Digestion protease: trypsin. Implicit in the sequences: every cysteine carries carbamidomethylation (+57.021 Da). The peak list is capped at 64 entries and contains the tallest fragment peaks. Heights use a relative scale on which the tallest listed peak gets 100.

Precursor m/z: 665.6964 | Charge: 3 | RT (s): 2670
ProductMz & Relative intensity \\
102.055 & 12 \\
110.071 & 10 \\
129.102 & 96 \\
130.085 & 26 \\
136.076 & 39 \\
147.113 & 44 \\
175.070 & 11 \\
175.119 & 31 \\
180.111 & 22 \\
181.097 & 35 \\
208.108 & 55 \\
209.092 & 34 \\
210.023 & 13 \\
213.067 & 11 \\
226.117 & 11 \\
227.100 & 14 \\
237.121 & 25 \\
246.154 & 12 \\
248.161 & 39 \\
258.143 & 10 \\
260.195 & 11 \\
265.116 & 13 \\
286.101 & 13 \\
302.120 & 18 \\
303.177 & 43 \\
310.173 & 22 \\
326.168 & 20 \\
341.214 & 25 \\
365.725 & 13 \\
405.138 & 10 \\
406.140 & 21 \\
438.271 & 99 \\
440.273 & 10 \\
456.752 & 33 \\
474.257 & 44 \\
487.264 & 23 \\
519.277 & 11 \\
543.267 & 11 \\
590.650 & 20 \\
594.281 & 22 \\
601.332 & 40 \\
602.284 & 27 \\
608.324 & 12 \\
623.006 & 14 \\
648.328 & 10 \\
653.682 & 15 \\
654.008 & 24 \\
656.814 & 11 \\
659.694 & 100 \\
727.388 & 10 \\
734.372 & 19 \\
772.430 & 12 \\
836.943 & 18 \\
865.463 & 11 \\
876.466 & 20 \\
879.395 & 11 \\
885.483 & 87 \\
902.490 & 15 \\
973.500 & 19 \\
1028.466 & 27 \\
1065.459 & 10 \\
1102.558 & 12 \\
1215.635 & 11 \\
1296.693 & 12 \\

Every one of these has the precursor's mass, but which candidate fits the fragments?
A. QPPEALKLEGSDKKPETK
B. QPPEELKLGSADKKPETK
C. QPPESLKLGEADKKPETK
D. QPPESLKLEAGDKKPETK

Selected: D, QPPESLKLEAGDKKPETK. Matched ions (b and y): 7 for A, 7 for B, 10 for C and 12 for D.

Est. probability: 99%
Annotation: imm E 102.055, y1-H2O 129.102, y1-NH3 130.085, y1 147.113, b2-H2O 208.108, b2-NH3 209.092, b2 226.117, y2 248.161, y6 2+ 365.725, y4 474.257, y9 2+ 487.264, y10-NH3 2+ 543.267, y11 2+ 608.324, y17 3+ 623.006, precursor-H2O 3+ 659.694, y14 2+ 772.430, y15 2+ 836.943, b16-H2O 2+ 865.463, b8-NH3 876.466, y16 2+ 885.483, y8 902.490, y10 1102.558, y11 1215.635